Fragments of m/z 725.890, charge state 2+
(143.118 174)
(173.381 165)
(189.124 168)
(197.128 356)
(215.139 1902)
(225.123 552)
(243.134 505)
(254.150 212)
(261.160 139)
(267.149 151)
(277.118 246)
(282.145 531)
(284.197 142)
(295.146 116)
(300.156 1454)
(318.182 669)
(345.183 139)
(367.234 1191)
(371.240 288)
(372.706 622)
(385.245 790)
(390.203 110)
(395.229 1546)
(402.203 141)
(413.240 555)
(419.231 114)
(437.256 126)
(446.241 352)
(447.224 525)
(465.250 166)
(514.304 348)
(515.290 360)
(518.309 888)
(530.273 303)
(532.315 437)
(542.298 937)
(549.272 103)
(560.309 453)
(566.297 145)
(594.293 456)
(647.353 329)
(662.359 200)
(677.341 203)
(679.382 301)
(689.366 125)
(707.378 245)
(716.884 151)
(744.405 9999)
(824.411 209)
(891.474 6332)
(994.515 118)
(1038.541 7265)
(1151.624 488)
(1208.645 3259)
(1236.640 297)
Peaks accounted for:
  197.128 y2-H2O
  215.139 y2
  225.123 b2-H2O
  243.134 b2
  261.160 int. LF
  267.149 int. FF-CO
  277.118 int. EF
  282.145 b3-H2O
  284.197 int. IGL
  295.146 int. FF
  300.156 b3
  318.182 int. GLF
  371.240 y3
  372.706 y6(2+)
  385.245 a4
  395.229 b4-H2O
  413.240 b4
  446.241 y7(2+)
  465.250 int. GLFF
  518.309 y4
  530.273 int. PEFR
  532.315 a5
  542.298 b5-H2O
  560.309 b5
  647.353 y5
  679.382 a6
  689.366 b6-H2O
  707.378 b6
  716.884 precursor-H2O(2+)
  744.405 y6
  891.474 y7
  1038.541 y8
  1151.624 y9
  1208.645 y10
  1236.640 b10
Candidate: EIGLFFPEFRPV
Est. probability: 99%
Competing matches: none in contention
PTMs: none; Chemical formula: C72H103N15O17; Calculated monoisotopic mass: 1449.7656 Da; Backbone bonds with an ion: 9 of 11; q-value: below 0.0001; Protein match: Nucleoside diphosphate kinase (ndk, A0A0D8FYY3); Organism: Ferrimicrobium acidiphilum; Observed mass: 1449.765 Da; Residues whose order the peaks leave open: E1-I2, P11-V12

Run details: Source organism: Ferrimicrobium acidiphilum DSM 19497. Recorded for this sample: strain: DSM 19497; material: cells. For digestion, trypsin was used. Mass spectrometer Orbitrap Fusion, fragmentation HCD.